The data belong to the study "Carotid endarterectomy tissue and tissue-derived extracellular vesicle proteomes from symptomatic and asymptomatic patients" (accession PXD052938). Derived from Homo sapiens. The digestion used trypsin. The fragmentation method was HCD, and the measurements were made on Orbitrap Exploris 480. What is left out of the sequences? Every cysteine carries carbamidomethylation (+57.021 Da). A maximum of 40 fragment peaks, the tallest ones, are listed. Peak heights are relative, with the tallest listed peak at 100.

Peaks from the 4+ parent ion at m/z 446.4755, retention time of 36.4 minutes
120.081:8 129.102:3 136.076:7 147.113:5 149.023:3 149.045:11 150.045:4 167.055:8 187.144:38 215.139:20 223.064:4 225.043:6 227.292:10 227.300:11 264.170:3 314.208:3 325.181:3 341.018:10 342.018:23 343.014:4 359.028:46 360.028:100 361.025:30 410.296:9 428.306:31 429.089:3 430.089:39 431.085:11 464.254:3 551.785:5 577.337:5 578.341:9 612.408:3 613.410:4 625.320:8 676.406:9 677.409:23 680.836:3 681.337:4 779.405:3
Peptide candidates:
#1 IEYQFFEDRHSAIK, 60%
Annotation: 215.139: a2 | 625.320: y10(2+) | 120.081: Imm-F | 136.076: Imm-Y | 551.785: y9(2+) | 147.113: y1 | 681.337: b5 | 314.208: y3-17 | 129.102: y1-18 | 680.836: y11-17(2+)